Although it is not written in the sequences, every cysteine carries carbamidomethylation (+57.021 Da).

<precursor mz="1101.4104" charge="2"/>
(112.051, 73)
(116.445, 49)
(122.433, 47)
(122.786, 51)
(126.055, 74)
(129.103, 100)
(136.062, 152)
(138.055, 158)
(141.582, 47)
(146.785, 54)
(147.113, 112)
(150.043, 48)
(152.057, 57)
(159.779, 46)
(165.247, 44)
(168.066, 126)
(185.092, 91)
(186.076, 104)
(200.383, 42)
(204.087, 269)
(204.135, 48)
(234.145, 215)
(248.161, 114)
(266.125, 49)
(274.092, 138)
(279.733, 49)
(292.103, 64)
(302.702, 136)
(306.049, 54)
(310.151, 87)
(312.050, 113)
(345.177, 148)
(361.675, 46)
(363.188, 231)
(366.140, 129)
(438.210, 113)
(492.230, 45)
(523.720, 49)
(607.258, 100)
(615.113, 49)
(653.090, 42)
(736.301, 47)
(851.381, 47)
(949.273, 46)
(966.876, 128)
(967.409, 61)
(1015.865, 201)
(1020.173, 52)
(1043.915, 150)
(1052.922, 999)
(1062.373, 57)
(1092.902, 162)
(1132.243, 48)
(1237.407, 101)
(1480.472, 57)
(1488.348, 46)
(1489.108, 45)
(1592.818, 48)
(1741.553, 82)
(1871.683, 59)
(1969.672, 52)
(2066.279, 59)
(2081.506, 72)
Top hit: ATHQS(+79.97)EEDEEDEEMVESK - 90%
Modified residues: phosphorylation on S5
Monoisotopic mass: 2200.7991 Da
Intensity explained: 20%
Protein: Cytoplasmic dynein 1 intermediate chain 1 (DYNC1I1, O14576)
Location: 175-192
Measured neutral mass: 2200.806 Da
Cleavage: one end was not made by the enzyme
Order taken from the database: A1-H3, S5-D11, E13-V15
Labelled peaks: y1-H2O (129.103) | y1 (147.113) | y2 (234.145) | b3 (310.151) | y3-H2O (345.177) | y3 (363.188) | b4 (438.210) | y7 (851.381) | prec-NH3^2 (1092.902) | b12 (1480.472)

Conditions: Biological source: Homo sapiens. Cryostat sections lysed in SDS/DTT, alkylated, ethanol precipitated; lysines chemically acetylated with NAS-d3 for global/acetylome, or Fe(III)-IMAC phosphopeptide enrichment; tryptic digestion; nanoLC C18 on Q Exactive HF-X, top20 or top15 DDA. Conditions of this sample: material: brain tissue, hippocampal formation; clinical group: Alzheimer's disease (Braak stage III-IV); extract: Fe(III)-IMAC phosphopeptide enrichment. The proteins underwent trypsin digestion. Precursors were fragmented using HCD.